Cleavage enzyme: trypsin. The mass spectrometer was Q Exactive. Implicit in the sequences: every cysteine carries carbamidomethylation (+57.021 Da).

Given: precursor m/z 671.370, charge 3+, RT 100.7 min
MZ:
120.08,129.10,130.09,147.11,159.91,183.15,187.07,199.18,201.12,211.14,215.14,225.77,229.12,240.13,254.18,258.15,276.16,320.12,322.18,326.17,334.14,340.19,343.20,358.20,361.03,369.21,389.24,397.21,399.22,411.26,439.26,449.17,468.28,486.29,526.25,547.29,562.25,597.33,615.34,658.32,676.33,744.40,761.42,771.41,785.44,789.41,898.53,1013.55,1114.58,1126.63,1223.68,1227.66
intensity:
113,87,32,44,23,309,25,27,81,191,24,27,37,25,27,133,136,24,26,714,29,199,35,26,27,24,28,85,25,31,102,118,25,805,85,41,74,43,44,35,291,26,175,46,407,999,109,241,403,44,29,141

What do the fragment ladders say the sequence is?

Given a precursor m/z of 671.370 and a charge of 3+, the neutral mass equals 2011.088 Da.

y series read C-terminus first; origin at water plus a proton (19.018):
y1 147.11: +128.09 = K
y2 276.16: +129.05 = E
y3 389.24: +113.08 = L/I
y4 486.29: +97.05 = P
y5 615.34: +129.05 = E
y7 785.44: +170.10 = possibly A + V, or G + L/I (order not shown)
y8 898.53: +113.09 = L/I
y9 1013.55: +115.02 = D
y10 1126.63: +113.08 = L/I
y11 1223.68: +97.05 = P
Remaining mass between the last y ion and MH+: 788.42 = a gap, left open

b series from the N-terminal end, starting value H+ (1.007):
b(n) 343.20: +342.19 = possibly R + W (order not shown)
b(n) 547.29: +204.09 = possibly F + G (order not shown)
b(n) 676.33: +129.04 = E
b(n) 789.41: +113.08 = L/I
b(n) 1114.58: +325.17 = a gap, left open
b(n) 1227.66: +113.08 = L/I

Combined: [342.19 Da][204.09 Da]ELPLDL[170.10 Da]EPLEK. These steps give only the mass of each gap. L stands for leucine or isoleucine, which have the same mass.

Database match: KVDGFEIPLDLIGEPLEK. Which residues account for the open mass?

KVD weighs 342.190, for the gap of 342.19.
GF weighs 204.090, for the gap of 204.09.
IG weighs 170.106, for the gap of 170.10.
Peptide mass: 2011.088 Da (calculated).

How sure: 0.99
Assigned peaks: 120.08 (F immonium), 129.10 (y1-18), 130.09 (y1-17), 147.11 (y1), 187.07 (internal GE), 201.12 (internal LD-28), 211.14 (b2-17), 229.12 (internal LD), 258.15 (y2-18), 276.16 (y2), 320.12 (internal DGF), 322.18 (internal EIP-18), 326.17 (b3-17), 334.14 (internal GFE), 340.19 (internal EIP), 343.20 (b3), 389.24 (y3), 397.21 (internal IGEP), 399.22 (internal DLIG), 439.26 (internal IPLD), 449.17 (internal DGFE), 468.28 (y4-18), 486.29 (y4), 547.29 (b5), 597.33 (y5-18), 615.34 (y5), 658.32 (b6-18), 676.33 (b6), 761.42 (a7), 771.41 (b7-18), 785.44 (y7), 789.41 (b7), 898.53 (y8), 1013.55 (y9), 1114.58 (b10), 1126.63 (y10), 1223.68 (y11), 1227.66 (b11)